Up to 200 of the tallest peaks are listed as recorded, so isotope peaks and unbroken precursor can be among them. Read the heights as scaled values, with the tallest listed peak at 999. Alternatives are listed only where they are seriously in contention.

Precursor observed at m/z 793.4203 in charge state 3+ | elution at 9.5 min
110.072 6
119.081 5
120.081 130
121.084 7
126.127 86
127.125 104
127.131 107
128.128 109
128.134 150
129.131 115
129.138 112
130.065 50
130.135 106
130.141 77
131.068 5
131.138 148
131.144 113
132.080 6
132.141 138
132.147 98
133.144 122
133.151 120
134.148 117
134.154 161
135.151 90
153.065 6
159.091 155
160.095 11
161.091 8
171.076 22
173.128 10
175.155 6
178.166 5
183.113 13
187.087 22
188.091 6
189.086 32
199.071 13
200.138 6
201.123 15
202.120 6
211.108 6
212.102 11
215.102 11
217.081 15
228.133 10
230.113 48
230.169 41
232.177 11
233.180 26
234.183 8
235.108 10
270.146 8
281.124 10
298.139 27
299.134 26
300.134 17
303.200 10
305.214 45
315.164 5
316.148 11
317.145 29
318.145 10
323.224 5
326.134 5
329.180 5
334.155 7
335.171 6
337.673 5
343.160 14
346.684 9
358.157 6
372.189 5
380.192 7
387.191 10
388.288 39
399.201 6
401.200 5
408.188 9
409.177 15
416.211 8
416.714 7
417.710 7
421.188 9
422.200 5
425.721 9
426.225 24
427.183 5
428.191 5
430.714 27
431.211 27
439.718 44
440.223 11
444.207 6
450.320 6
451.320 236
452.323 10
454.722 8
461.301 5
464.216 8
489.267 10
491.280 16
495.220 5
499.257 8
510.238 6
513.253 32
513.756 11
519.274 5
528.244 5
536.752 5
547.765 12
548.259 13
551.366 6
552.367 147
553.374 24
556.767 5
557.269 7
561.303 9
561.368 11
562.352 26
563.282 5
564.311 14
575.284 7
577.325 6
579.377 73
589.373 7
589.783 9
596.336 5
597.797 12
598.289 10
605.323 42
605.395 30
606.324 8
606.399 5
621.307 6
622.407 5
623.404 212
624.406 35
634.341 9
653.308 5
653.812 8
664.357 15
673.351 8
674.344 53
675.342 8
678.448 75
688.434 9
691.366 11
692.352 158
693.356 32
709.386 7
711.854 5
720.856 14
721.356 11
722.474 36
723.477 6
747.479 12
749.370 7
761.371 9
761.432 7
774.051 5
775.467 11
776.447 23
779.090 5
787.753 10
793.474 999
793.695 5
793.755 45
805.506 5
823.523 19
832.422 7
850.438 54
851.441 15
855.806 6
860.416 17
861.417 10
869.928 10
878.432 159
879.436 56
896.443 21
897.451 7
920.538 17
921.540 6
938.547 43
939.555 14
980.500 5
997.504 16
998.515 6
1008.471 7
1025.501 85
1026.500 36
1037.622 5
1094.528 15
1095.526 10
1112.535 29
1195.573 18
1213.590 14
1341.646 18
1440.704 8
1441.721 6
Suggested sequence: [TMTpro]-GENSWFSTQVDTVATK[TMTpro]
Reliability: secure
Modified residues: a TMTpro tag on the N-terminus and a TMTpro tag on K16
Monoisotopic mass: 2377.2411 Da
Error: -0.8 ppm
Explained intensity: 67%
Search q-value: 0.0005
Precursor neutral mass: 2377.239 Da
Order not fixed by the main ion series: G1-E2
Ions assigned: 120.081: immonium F | 121.084: immonium F 13C | 126.127: reporter ion | 127.125: reporter ion | 127.131: reporter ion | 128.128: reporter ion | 128.134: reporter ion | 129.131: reporter ion | 129.138: reporter ion | 130.135: reporter ion | 130.141: reporter ion | 131.138: reporter ion | 131.144: reporter ion | 132.141: reporter ion | 132.147: reporter ion | 133.144: reporter ion | 133.151: reporter ion | 134.148: reporter ion | 134.154: reporter ion | 135.151: reporter ion | 159.091: immonium W | 160.095: immonium W 13C | 161.091: int ST-CO | 171.076: int ST-H2O | 173.128: int TV-CO | 183.113: int TV-H2O | 189.086: int ST | 199.071: int DT-H2O | 200.138: int QV-CO | 201.123: int TV | 202.120: int TQ-CO | 212.102: int TQ-H2O | 215.102: int VD | 217.081: int DT | 228.133: int QV | 230.113: int TQ | 235.108: int FS | 298.139: int VDT-H2O | 299.134: int STQ-H2O | 303.200: y_3-H2O^2 | 305.214: cleaved tag | 316.148: int VDT | 317.145: int STQ | 318.145: int STQ 13C | 329.180: int TQV | 334.155: int WF | 343.160: int QVD | 416.211: int STQV | 421.188: int SWF | 444.207: int TQVD | 451.320: y_1 | 452.323: y_1 13C | 464.216: int FSTQ | 491.280: b_2 | 552.367: y_2 | 553.374: y_2 13C | 577.325: a_3 | 605.323: b_3 | 605.395: y_3-H2O | 606.324: b_3 13C | 606.399: y_3-H2O 13C | 623.404: y_3 | 624.406: y_3 13C | 664.357: a_4 | 674.344: b_4-H2O | 675.342: b_4-H2O 13C | 692.352: b_4 | 693.356: b_4 13C | 722.474: y_4 | 723.477: y_4 13C | 787.753: prec-NH3^3 | 805.506: y_5-H2O | 823.523: y_5 | 850.438: a_5 | 851.441: a_5 13C | 860.416: b_5-H2O | 861.417: b_5-H2O 13C | 878.432: b_5 | 879.436: b_5 13C | 920.538: y_6-H2O | 921.540: y_6-H2O 13C | 938.547: y_6 | 939.555: y_6 13C | 997.504: a_6 | 998.515: a_6 13C | 1008.471: b_6-NH3 | 1025.501: b_6 | 1026.500: b_6 13C | 1037.622: y_7 | 1094.528: b_7-H2O | 1095.526: b_7-H2O 13C | 1112.535: b_7 | 1195.573: b_8-H2O | 1213.590: b_8 | 1341.646: b_9 | 1440.704: b_10

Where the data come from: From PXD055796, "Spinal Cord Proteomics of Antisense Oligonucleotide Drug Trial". Organism(s): Homo sapiens. Conditions of this sample: run type: fraction series; material: spinal cord tissue; extract: high-pH reversed-phase peptide fraction; fraction: 87. Cleavage enzyme: trypsin. Acquisition: HCD on Orbitrap Astral.